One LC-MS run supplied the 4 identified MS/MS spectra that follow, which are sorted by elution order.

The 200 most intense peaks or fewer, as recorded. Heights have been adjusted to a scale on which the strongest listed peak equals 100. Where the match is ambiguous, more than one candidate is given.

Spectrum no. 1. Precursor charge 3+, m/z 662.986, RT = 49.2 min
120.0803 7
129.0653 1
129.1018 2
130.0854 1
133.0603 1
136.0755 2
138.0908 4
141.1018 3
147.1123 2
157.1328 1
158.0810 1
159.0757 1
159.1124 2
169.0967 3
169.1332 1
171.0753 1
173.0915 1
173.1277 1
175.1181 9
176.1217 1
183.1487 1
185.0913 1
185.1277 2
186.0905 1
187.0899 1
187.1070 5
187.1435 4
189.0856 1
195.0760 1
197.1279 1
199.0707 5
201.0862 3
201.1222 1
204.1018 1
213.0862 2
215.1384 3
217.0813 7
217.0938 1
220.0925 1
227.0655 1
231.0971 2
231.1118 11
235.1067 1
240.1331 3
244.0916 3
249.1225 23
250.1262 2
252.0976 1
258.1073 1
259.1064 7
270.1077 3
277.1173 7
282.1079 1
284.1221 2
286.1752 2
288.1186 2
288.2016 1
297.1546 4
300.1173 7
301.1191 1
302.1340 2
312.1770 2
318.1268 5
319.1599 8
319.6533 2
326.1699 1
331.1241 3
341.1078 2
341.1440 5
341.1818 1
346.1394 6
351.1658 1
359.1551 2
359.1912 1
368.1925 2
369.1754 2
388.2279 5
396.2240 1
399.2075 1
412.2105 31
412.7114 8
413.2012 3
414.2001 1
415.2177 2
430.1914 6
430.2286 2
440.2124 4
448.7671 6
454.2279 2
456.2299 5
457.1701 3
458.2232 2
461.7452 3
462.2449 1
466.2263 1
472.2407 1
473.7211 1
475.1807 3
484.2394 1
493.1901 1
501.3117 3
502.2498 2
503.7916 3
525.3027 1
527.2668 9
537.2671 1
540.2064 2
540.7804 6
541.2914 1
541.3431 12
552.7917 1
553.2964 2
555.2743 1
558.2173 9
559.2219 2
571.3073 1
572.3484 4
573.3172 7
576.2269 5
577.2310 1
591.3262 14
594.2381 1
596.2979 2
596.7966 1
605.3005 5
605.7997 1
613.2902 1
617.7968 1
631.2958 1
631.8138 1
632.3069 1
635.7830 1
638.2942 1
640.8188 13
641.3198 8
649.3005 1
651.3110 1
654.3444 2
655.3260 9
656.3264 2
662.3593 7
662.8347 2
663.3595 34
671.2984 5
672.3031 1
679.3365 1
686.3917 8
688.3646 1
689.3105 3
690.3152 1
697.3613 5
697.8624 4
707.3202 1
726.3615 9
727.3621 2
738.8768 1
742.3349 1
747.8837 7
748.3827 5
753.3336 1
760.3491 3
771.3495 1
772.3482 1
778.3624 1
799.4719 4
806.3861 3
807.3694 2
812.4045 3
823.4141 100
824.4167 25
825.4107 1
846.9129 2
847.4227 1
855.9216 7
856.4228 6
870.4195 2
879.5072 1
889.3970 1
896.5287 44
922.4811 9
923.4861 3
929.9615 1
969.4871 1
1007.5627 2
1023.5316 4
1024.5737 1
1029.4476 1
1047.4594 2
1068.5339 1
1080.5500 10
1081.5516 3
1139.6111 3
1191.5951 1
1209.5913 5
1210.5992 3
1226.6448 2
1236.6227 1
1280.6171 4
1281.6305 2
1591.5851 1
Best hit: EFSETLAEGTVPAQAGSHR - confident, 99%
Identified fragments: 120.08 -> imm(F), 129.07 -> AG internal, 141.10 -> PA-CO internal, 157.13 -> LA-CO internal, 159.08 -> GT internal, 169.10 -> PA internal, 169.13 -> VP-CO internal, 173.09 -> AE-CO internal, 173.13 -> TV-CO internal, 175.12 -> y1, 176.12 -> y1 iso1, 185.13 -> LA internal, 187.14 -> TL-CO internal, 189.09 -> SE-CO internal, 197.13 -> VP internal, 199.07 -> SE-H2O internal, 201.09 -> AE internal, 201.12 -> TV internal, 213.09 -> ET-H2O internal, 215.14 -> TL internal, 217.08 -> SE internal, 231.10 -> ET internal, 235.11 -> FS internal, 249.12 -> a2, 250.13 -> a2 iso1, 258.11 -> AEG internal, 259.11 -> b2-H2O, 270.11 -> EGT-H2O internal, 277.12 -> b2, 286.18 -> TLA internal, 288.12 -> EGT internal, 297.15 -> PAQ internal, 300.12 -> SET-H2O internal, 301.12 -> SET-H2O internal iso1, 312.18 -> y2, 318.13 -> SET internal, 319.16 -> y6-H2O++, 319.65 -> y6-NH3++, 346.14 -> b3-H2O, 359.16 -> AEGT internal, 368.19 -> PAQA internal, 396.22 -> VPAQ internal, 399.21 -> y3, 412.21 -> y8++, 412.71 -> y8++ iso1, 415.22 -> ETLA internal, 456.23 -> y4, 461.75 -> y9++, 462.24 -> y9++ iso1, 475.18 -> b4-H2O, 493.19 -> b4, 527.27 -> y5, 540.78 -> y11++, 576.23 -> b5-H2O, 577.23 -> b5-H2O iso1, 594.24 -> b5, 596.30 -> y12-H2O++, 596.80 -> y12-H2O++ iso1, 605.30 -> y12++, 605.80 -> y12++ iso1, 631.81 -> y13-H2O++, 632.31 -> y13-NH3++, 638.29 -> y6-NH3, 640.82 -> y13++, 641.32 -> y13++ iso1, 655.33 -> y6, 656.33 -> y6 iso1, 689.31 -> b6-H2O, 690.32 -> b6-H2O iso1, 697.36 -> y14++, 697.86 -> y14++ iso1, 707.32 -> b6, 726.36 -> y7, 727.36 -> y7 iso1, 738.88 -> y15-H2O++, 747.88 -> y15++, 748.38 -> y15++ iso1, 760.35 -> b7-H2O, 778.36 -> b7, 806.39 -> y8-NH3, 812.40 -> y16++, 823.41 -> y8, 824.42 -> y8 iso1, 846.91 -> y17-H2O++, 855.92 -> y17++, 856.42 -> y17++ iso1, 889.40 -> b8-H2O, 922.48 -> y9, 923.49 -> y9 iso1, 1023.53 -> y10, 1047.46 -> b10-H2O, 1080.55 -> y11, 1081.55 -> y11 iso1, 1209.59 -> y12, 1210.60 -> y12 iso1

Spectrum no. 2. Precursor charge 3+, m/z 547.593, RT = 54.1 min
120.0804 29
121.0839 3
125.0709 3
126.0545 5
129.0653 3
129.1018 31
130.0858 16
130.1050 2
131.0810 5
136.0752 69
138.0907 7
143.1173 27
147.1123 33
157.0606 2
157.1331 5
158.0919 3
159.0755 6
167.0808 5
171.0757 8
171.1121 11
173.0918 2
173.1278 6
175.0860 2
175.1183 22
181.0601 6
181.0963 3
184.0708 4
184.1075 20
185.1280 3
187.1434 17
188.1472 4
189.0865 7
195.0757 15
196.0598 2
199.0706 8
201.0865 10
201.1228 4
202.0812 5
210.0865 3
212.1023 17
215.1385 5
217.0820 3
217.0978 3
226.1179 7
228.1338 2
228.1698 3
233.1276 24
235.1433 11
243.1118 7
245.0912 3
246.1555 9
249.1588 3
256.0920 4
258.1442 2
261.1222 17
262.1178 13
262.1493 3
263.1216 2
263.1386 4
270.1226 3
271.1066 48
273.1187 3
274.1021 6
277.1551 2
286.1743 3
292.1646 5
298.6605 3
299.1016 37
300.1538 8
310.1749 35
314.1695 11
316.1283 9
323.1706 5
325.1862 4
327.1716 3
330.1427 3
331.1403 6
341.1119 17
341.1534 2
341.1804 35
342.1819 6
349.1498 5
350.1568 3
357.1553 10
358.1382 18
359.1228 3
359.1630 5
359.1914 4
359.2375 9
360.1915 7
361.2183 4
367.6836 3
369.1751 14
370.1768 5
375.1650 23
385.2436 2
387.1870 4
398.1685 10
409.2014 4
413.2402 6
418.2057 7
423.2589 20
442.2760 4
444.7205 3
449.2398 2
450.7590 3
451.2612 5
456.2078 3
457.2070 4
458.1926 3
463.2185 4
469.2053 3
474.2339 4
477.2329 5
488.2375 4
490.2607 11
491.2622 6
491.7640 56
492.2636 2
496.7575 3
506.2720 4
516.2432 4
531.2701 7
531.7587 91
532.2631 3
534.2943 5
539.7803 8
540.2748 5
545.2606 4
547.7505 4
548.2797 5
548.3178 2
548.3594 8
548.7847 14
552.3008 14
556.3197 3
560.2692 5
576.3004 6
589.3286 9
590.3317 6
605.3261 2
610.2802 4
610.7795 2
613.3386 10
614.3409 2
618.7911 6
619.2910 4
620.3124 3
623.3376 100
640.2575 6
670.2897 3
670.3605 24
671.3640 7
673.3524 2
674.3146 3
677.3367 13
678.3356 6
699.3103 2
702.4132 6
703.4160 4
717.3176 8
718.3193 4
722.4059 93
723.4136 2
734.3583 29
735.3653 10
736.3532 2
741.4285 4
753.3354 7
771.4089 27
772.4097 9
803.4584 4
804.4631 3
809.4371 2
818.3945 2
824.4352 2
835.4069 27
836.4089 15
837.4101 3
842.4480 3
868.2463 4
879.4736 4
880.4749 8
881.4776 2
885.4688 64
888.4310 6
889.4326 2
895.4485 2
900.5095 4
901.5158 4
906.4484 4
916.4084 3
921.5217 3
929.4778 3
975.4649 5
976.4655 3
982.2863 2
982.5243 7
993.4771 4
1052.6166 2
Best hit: ESGIFNSATGGNM[Oxidation]LAR - fairly confident, 90%
Identified fragments: 120.08 -> imm(F), 121.08 -> imm(F) iso1, 158.09 -> y1-NH3, 175.12 -> y1, 189.09 -> a2, 199.07 -> b2-H2O, 217.08 -> b2, 246.16 -> y2, 256.09 -> b3-H2O, 274.10 -> b3, 359.19 -> a4, 359.24 -> y3, 367.68 -> y7++, 369.18 -> b4-H2O, 370.18 -> b4-H2O iso1, 387.19 -> b4, 409.20 -> y8-H2O++, 418.21 -> y8++, 442.28 -> y4-CH4SO, 444.72 -> y9-H2O++, 488.24 -> y10-H2O++, 506.27 -> y4, 516.24 -> b5-H2O, 545.26 -> y11-H2O++, 556.32 -> y5-CH4SO, 613.34 -> y6-CH4SO, 614.34 -> y6-CH4SO iso1, 618.79 -> y12-H2O++, 619.29 -> y12-H2O++ iso1, 620.31 -> y5, 670.36 -> y7-CH4SO, 671.36 -> y7-CH4SO iso1, 677.34 -> y6, 678.34 -> y6 iso1, 717.32 -> b7-H2O, 718.32 -> b7-H2O iso1, 734.36 -> y7, 735.37 -> y7 iso1, 771.41 -> y8-CH4SO, 772.41 -> y8-CH4SO iso1, 835.41 -> y8, 836.41 -> y8 iso1, 837.41 -> y8 iso2, 842.45 -> y9-CH4SO, 888.43 -> y9-H2O, 889.43 -> y9-H2O iso1, 906.45 -> y9, 929.48 -> y10-CH4SO, 975.46 -> y10-H2O, 976.47 -> y10-H2O iso1, 993.48 -> y10

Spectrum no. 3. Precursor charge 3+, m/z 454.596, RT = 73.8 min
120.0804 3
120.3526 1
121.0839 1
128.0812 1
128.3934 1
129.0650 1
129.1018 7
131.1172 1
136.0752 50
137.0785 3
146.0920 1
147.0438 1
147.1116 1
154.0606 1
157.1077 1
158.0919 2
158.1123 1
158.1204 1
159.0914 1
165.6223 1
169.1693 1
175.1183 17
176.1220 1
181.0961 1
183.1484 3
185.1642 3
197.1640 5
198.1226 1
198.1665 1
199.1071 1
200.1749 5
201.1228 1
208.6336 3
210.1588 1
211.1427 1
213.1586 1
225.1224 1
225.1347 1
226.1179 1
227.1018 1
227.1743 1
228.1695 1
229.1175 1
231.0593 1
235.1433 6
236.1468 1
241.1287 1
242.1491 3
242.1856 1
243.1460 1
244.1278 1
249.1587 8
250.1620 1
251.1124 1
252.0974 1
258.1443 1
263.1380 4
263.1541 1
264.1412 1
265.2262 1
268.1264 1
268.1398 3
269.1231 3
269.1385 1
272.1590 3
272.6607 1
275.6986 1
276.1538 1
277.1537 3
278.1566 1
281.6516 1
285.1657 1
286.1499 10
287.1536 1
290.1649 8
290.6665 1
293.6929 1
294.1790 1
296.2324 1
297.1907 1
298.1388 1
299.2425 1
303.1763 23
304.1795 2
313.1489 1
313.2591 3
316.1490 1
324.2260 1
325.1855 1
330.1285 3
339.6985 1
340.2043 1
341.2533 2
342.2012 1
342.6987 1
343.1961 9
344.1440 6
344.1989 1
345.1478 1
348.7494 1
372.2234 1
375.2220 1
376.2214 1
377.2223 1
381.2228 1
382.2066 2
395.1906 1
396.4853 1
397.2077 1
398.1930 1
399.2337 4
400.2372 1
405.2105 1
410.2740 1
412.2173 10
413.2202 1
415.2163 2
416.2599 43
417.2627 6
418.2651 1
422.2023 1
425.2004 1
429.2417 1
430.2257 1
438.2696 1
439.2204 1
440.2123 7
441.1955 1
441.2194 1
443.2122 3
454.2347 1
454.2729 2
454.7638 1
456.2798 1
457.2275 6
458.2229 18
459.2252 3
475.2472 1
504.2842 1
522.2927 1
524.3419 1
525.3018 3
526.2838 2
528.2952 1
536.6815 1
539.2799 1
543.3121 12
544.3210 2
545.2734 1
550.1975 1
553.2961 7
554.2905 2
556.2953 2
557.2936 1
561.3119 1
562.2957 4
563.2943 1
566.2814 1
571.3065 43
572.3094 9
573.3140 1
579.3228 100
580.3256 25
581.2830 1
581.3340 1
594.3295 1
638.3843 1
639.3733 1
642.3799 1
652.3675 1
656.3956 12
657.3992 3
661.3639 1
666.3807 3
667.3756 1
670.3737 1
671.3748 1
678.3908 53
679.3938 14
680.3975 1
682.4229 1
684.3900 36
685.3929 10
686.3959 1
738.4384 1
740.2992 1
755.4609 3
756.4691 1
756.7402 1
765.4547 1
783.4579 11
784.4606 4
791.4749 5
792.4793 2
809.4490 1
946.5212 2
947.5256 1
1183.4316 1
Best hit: KVDDILVYLQR - confident, 99%
Identified fragments: 136.08 -> imm(Y), 137.08 -> imm(Y) iso1, 157.11 -> y1-H2O, 158.09 -> y1-NH3, 158.11 -> y1-H2O iso1, 175.12 -> y1, 176.12 -> y1 iso1, 185.16 -> LV-CO internal, 200.17 -> a2, 201.12 -> DI-CO internal, 208.63 -> y3++, 210.16 -> b2-H2O, 211.14 -> b2-NH3, 213.16 -> LV internal, 227.17 -> IL internal, 228.17 -> b2, 229.12 -> DI internal, 231.06 -> DD internal, 235.14 -> VY-CO internal, 236.15 -> VY-CO internal iso1, 242.15 -> LQ internal, 263.14 -> VY internal, 264.14 -> VY internal iso1, 277.15 -> b5-H2O++, 281.65 -> y4-NH3++, 285.17 -> y2-H2O, 286.15 -> y2-NH3, 287.15 -> y2-NH3 iso1, 290.16 -> y4++, 290.67 -> y4++ iso1, 303.18 -> y2, 304.18 -> y2 iso1, 325.19 -> b3-H2O, 330.13 -> VDD internal, 339.70 -> y5++, 342.20 -> DIL internal, 342.70 -> b6++, 343.20 -> b3, 344.14 -> DDI internal, 344.20 -> b3 iso1, 345.15 -> DDI internal iso1, 376.22 -> LVY internal, 377.22 -> LVY internal iso1, 399.23 -> y3-NH3, 400.24 -> y3-NH3 iso1, 405.21 -> YLQ internal, 416.26 -> y3, 417.26 -> y3 iso1, 418.27 -> y3 iso2, 430.23 -> a4, 440.21 -> b4-H2O, 441.20 -> b4-NH3, 441.22 -> b4-H2O iso1, 443.21 -> VDDI internal, 457.23 -> DDIL internal, 458.22 -> b4, 459.23 -> b4 iso1, 543.31 -> a5, 553.30 -> b5-H2O, 561.31 -> y4-H2O, 562.30 -> y4-NH3, 563.29 -> y4-NH3 iso1, 571.31 -> b5, 572.31 -> b5 iso1, 573.31 -> b5 iso2, 579.32 -> y4, 580.33 -> y4 iso1, 581.33 -> y4 iso2, 594.33 -> b10++, 656.40 -> a6, 657.40 -> a6 iso1, 661.36 -> y5-NH3, 666.38 -> b6-H2O, 678.39 -> y5, 679.39 -> y5 iso1, 680.40 -> y5 iso2, 684.39 -> b6, 685.39 -> b6 iso1, 686.40 -> b6 iso2, 755.46 -> a7, 756.47 -> a7 iso1, 765.45 -> b7-H2O, 783.46 -> b7, 784.46 -> b7 iso1, 791.47 -> y6, 792.48 -> y6 iso1, 946.52 -> b8, 947.53 -> b8 iso1

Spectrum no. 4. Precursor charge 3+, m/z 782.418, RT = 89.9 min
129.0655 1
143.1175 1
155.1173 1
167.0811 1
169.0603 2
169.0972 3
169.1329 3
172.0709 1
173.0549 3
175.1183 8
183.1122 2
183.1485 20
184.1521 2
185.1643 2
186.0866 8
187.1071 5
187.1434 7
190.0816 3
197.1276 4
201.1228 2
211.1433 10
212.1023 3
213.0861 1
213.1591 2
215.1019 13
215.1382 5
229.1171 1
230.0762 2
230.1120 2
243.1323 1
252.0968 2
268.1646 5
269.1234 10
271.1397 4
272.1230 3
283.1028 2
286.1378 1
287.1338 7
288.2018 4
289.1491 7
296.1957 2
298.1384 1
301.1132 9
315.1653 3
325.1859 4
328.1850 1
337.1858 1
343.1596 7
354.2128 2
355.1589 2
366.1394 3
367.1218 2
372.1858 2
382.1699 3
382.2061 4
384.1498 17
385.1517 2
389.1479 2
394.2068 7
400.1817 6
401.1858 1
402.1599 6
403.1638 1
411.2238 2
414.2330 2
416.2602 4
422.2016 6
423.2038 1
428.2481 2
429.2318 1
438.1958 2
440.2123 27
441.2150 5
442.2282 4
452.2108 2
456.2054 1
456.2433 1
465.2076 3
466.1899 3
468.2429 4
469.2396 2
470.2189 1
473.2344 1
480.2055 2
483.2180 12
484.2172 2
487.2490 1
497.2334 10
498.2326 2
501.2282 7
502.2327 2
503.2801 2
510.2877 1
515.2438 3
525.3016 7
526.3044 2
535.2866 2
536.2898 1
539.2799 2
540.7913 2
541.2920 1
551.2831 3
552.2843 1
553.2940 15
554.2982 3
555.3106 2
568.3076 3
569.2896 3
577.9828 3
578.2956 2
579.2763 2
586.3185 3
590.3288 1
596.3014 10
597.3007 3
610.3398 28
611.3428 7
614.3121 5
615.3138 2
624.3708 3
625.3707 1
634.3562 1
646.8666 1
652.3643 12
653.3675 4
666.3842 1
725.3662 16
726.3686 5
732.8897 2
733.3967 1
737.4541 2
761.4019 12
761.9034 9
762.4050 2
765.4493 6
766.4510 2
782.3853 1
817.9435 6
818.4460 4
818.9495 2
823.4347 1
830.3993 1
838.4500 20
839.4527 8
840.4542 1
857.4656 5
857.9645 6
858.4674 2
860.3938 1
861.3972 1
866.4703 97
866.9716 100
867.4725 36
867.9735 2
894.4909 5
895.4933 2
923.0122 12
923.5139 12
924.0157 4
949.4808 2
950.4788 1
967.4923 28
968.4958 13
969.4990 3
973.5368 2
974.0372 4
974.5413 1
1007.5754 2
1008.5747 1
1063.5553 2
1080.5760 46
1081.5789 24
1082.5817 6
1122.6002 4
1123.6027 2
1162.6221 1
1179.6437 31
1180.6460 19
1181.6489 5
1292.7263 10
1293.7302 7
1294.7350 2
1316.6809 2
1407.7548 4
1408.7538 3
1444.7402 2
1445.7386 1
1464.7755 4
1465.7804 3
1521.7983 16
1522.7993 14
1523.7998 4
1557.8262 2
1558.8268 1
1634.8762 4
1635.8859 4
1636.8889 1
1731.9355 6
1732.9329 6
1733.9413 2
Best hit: VDGQTIPLGGDIVLELDGHQIR - confident, 99%
Identified fragments: 173.05 -> DG internal, 175.12 -> y1, 183.15 -> IP-CO internal, 184.15 -> IP-CO internal iso1, 185.16 -> IV-CO internal, 186.09 -> GQ internal, 187.11 -> a2, 187.14 -> TI-CO internal, 197.13 -> TI-H2O internal, 201.12 -> DI-CO internal, 211.14 -> IP internal, 212.10 -> QT-H2O internal, 213.16 -> IV internal, 215.10 -> b2, 215.14 -> TI internal, 229.12 -> DI internal, 230.08 -> GGD internal, 230.11 -> QT internal, 243.13 -> LE internal, 268.16 -> PLG internal, 269.12 -> GQT-H2O internal, 272.12 -> b3, 286.14 -> GDI internal, 287.13 -> GQT internal, 288.20 -> y2, 301.11 -> DGQ internal, 325.19 -> PLGG internal, 328.19 -> DIV internal, 343.16 -> LGGD internal, 372.19 -> a4, 382.17 -> b4-H2O, 400.18 -> b4, 401.19 -> b4 iso1, 402.16 -> DGQT internal, 403.16 -> DGQT internal iso1, 416.26 -> y3, 440.21 -> PLGGD internal, 441.22 -> PLGGD internal iso1, 473.23 -> a5, 483.22 -> b5-H2O, 484.22 -> b5-H2O iso1, 501.23 -> b5, 502.23 -> b5 iso1, 540.79 -> y9++, 541.29 -> y9++ iso1, 553.29 -> PLGGDI internal, 554.30 -> PLGGDI internal iso1, 586.32 -> a6, 590.33 -> y10++, 596.30 -> b6-H2O, 597.30 -> b6-H2O iso1, 610.34 -> y5, 611.34 -> y5 iso1, 614.31 -> b6, 615.31 -> b6 iso1, 646.87 -> y11++, 725.37 -> y6, 726.37 -> y6 iso1, 732.89 -> y13++, 733.40 -> y13++ iso1, 761.40 -> y14++, 761.90 -> y14++ iso1, 762.41 -> y14++ iso2, 817.94 -> y15++, 818.45 -> y15++ iso1, 818.95 -> y15++ iso2, 838.45 -> y7, 839.45 -> y7 iso1, 840.45 -> y7 iso2, 857.47 -> y16-H2O++, 857.96 -> y16-NH3++, 858.47 -> y16-NH3++ iso1, 866.47 -> y16++, 866.97 -> y16++ iso1, 867.47 -> y16++ iso2, 867.97 -> y16++ iso3, 923.01 -> y17++, 923.51 -> y17++ iso1, 924.02 -> y17++ iso2, 949.48 -> y8-H2O, 950.48 -> y8-H2O iso1, 967.49 -> y8, 968.50 -> y8 iso1, 969.50 -> y8 iso2, 973.54 -> y18++, 974.04 -> y18++ iso1, 974.54 -> y18++ iso2, 1063.56 -> y9-NH3, 1080.58 -> y9, 1081.58 -> y9 iso1, 1082.58 -> y9 iso2, 1162.62 -> y10-NH3, 1179.64 -> y10, 1180.65 -> y10 iso1, 1181.65 -> y10 iso2, 1292.73 -> y11, 1293.73 -> y11 iso1, 1294.74 -> y11 iso2, 1407.75 -> y12, 1408.75 -> y12 iso1, 1464.78 -> y13, 1465.78 -> y13 iso1, 1521.80 -> y14, 1522.80 -> y14 iso1, 1523.80 -> y14 iso2, 1634.88 -> y15, 1635.89 -> y15 iso1, 1636.89 -> y15 iso2, 1731.94 -> y16, 1732.93 -> y16 iso1, 1733.94 -> y16 iso2

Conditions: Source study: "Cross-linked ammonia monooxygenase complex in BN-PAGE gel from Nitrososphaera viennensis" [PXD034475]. Sampled organism(s): Nitrososphaera viennensis EN76. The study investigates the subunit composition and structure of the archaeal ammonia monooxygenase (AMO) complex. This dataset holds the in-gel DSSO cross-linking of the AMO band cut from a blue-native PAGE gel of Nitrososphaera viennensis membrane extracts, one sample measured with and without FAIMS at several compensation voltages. Proteolysis: trypsin. Data were collected with HCD fragmentation on Q Exactive HF.